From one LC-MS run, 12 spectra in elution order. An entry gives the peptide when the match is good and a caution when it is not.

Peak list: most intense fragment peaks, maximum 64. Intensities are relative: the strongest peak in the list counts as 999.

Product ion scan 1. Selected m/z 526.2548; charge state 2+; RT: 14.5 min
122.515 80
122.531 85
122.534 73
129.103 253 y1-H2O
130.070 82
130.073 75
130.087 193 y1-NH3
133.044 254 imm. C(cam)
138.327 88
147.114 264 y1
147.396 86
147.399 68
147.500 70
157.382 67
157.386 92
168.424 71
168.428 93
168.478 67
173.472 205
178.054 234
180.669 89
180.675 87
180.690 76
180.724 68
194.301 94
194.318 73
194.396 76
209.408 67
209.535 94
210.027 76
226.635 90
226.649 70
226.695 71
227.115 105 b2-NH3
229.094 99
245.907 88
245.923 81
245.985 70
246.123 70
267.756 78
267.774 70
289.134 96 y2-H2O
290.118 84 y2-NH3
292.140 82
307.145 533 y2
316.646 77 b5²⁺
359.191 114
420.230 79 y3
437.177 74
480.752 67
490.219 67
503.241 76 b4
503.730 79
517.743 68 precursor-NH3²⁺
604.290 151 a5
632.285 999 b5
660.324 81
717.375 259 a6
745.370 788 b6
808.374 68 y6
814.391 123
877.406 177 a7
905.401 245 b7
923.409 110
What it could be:
1. SRVC(cam)EIC(cam)K [confident]

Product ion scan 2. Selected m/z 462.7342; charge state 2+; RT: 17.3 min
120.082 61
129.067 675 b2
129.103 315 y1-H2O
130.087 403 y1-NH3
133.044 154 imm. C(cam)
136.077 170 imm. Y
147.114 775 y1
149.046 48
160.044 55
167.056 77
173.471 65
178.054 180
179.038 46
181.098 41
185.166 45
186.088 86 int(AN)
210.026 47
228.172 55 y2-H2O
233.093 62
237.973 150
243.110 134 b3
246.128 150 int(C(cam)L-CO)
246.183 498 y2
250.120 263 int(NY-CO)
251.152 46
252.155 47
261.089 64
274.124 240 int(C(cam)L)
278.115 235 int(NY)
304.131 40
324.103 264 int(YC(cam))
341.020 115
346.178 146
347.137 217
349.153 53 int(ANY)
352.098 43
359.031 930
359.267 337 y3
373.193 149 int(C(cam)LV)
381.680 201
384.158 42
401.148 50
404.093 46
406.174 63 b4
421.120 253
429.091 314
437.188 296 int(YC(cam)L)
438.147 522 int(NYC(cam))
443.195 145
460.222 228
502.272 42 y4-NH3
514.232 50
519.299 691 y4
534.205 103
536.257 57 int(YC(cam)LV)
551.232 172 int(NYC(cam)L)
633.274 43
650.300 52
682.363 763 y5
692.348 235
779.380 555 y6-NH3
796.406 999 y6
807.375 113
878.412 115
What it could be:
1. GANYC(cam)LVK [confident]

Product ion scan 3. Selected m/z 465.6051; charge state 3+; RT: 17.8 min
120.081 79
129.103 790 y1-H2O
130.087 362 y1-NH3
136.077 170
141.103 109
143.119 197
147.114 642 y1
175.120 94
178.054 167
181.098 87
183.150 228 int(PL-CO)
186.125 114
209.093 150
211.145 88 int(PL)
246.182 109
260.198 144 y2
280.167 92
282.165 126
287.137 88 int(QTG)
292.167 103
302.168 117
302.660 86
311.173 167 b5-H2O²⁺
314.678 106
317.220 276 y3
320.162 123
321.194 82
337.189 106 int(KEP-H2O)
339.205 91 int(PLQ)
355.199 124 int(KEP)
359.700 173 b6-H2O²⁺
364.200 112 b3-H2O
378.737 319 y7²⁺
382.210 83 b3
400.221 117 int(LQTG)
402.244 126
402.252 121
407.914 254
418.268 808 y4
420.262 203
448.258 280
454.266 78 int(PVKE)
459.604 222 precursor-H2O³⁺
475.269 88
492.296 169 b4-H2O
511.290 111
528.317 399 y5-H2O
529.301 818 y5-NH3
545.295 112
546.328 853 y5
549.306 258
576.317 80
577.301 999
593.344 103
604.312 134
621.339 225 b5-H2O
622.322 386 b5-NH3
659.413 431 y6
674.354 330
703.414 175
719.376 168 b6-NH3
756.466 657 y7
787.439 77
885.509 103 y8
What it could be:
1. (cam)-QPVKEPLQTGIK [possible]

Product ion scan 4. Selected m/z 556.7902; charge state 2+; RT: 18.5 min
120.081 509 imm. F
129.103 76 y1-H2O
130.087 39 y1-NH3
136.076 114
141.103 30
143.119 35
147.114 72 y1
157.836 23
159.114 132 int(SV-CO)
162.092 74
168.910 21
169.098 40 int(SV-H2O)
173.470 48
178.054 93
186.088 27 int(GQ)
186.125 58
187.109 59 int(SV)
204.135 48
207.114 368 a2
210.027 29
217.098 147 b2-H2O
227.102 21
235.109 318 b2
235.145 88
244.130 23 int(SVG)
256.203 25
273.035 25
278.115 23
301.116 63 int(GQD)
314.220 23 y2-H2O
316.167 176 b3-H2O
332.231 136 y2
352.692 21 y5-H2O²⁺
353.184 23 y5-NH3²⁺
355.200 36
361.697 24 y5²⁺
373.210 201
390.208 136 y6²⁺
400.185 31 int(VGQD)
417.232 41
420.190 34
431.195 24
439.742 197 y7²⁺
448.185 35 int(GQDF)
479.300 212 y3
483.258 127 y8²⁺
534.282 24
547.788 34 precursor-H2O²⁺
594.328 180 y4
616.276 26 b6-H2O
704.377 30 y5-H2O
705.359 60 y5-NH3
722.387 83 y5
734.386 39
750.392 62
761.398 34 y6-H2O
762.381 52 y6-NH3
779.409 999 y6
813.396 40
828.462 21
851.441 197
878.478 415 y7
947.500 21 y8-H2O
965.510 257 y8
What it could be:
1. FSVGQDFK(cam)K [possible]
2. FSVGQDFKK(cam) [unlikely]
The site of the modification is ambiguous.

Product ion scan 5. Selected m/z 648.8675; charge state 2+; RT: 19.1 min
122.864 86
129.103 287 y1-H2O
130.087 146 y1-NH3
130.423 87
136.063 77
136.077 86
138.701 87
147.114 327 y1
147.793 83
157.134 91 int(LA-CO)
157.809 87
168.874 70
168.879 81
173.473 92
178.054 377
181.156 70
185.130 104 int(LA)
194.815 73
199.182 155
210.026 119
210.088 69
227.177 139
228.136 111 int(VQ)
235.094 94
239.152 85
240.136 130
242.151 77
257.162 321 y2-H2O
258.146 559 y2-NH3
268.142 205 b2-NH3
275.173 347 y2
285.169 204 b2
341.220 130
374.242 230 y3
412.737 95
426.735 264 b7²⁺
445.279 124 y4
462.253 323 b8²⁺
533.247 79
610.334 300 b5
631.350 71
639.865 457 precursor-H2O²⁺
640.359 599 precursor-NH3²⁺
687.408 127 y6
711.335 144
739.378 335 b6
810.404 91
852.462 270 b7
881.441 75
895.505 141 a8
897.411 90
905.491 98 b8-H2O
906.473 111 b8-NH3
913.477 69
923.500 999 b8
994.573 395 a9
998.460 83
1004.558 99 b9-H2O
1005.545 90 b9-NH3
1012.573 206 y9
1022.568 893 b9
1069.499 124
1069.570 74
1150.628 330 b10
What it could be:
1. QRPIDELAVQK [confident]

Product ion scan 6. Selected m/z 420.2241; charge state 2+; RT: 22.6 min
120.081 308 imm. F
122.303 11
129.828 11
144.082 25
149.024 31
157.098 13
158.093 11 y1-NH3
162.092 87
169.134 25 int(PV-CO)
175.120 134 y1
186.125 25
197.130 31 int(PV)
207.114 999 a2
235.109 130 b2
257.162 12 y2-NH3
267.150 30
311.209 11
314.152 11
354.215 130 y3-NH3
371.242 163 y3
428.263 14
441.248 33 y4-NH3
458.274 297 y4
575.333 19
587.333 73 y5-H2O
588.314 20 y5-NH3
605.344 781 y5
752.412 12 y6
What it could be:
1. SFFSPVR [confident]

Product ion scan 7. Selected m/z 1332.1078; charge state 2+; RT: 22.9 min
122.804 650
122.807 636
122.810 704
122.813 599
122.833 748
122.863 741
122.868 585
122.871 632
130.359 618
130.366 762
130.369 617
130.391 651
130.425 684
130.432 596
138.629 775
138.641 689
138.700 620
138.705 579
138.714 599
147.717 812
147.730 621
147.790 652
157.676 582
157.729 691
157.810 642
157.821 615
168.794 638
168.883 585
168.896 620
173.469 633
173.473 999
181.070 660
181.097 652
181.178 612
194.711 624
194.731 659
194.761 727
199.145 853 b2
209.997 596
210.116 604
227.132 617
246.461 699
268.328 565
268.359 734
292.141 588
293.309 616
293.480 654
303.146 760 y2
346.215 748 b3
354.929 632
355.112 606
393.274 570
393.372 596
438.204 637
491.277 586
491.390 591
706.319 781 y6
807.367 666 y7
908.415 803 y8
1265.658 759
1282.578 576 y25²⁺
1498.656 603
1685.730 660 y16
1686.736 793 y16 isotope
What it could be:
1. VVFASNSSSVTSTDTSNATTSNTTHF [probable]

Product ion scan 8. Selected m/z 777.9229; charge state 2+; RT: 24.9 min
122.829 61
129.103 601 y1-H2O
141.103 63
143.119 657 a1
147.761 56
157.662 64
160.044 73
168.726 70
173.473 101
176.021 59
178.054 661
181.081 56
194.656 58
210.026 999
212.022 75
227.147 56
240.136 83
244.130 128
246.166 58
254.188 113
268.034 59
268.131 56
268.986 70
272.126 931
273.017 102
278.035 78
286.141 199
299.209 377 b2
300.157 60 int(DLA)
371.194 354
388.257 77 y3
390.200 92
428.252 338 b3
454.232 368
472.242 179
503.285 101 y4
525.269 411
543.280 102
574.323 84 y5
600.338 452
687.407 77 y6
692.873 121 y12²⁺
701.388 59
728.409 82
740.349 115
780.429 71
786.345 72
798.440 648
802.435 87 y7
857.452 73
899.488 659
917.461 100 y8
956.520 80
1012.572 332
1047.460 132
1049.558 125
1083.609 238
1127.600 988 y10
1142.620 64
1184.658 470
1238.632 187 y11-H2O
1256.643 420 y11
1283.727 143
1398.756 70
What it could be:
1. (cam)-IKEPLDDLADLQK [probable]

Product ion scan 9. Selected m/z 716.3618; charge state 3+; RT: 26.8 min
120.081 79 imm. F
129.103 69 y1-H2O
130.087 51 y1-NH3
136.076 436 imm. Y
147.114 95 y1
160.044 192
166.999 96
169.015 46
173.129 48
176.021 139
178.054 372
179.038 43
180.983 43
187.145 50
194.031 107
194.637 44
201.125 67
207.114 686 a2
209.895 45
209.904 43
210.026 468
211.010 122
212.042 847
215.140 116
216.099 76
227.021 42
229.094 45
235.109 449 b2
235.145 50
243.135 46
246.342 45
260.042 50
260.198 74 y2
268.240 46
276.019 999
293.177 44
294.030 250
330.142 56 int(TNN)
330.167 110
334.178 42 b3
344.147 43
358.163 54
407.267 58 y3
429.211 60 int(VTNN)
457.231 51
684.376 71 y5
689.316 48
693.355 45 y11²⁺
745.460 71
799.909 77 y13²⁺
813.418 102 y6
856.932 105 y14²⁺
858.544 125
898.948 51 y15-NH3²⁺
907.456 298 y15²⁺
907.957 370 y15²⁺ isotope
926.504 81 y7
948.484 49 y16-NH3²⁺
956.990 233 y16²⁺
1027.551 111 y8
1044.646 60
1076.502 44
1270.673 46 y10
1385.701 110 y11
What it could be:
1. AYVTNNVDDKTLENYFIK [confident]

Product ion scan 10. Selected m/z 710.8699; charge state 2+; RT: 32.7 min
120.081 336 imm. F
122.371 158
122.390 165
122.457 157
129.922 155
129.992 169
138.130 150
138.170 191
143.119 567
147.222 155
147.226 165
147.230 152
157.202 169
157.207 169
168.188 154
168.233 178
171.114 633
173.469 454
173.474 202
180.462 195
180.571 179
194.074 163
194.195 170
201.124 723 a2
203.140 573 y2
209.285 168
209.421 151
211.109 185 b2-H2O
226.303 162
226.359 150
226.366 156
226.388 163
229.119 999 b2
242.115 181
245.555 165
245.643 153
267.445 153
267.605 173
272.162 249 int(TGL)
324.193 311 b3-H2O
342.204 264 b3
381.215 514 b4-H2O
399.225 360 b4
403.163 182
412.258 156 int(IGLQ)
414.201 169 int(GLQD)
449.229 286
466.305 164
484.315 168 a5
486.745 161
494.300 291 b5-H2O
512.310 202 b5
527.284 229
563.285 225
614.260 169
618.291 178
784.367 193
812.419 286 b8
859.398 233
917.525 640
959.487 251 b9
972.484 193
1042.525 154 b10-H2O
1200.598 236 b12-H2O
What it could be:
1. EVIGLQDGFTTGLA [confident]

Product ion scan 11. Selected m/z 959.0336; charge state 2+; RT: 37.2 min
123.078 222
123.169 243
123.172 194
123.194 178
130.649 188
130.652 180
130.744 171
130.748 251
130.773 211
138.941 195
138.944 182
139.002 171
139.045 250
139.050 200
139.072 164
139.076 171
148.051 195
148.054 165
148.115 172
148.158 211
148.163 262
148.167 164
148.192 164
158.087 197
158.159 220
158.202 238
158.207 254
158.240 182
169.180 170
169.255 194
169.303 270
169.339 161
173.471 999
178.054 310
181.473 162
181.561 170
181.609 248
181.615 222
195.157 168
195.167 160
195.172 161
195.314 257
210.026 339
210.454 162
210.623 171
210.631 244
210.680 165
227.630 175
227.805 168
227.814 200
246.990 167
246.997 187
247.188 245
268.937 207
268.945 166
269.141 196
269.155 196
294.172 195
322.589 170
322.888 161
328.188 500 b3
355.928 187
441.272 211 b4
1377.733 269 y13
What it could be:
1. VLDIVSGMTLLEASELVK [possible]

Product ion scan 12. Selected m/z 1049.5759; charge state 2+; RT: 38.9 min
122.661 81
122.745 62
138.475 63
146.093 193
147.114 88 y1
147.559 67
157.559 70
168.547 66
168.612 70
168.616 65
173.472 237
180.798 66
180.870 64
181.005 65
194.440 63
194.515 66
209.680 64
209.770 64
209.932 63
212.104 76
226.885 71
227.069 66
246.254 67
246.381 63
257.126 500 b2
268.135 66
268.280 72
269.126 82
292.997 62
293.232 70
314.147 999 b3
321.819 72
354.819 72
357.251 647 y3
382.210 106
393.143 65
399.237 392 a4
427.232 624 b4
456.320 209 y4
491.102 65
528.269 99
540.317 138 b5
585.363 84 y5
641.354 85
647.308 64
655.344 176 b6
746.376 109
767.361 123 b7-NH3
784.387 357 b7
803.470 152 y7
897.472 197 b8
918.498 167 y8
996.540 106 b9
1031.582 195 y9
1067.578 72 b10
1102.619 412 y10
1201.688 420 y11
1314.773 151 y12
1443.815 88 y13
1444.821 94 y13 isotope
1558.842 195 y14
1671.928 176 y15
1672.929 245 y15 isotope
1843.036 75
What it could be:
1. (cam)-AQGILDEIVALDAFEVPIK [likely]

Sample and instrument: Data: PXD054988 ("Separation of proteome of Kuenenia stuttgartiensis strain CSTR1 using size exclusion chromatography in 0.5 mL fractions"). The sample analysed here came from Candidatus Kuenenia stuttgartensis. Cell extract of the anammox bacterium Kuenenia stuttgartiensis strain CSTR1 was separated by size exclusion chromatography into 0.5 mL fractions. Each fraction and the crude extract were analysed by shotgun proteomics to map protein elution profiles. French press lysis, SEC (Superdex 200, 100 mM ammonium bicarbonate), GAPDH internal standard, DTT/IAA, trypsin digestion, C18 desalting, nano-LC-MS/MS on Orbitrap Fusion, 60 min gradient. Conditions of this sample: run type: fraction series; strain: CSTR1; material: cell extract; extract: size exclusion fraction F4 (0.5 mL); fraction: F4. The sample was digested using trypsin. Fragmentation was carried out by HCD, with Orbitrap Fusion as the instrument.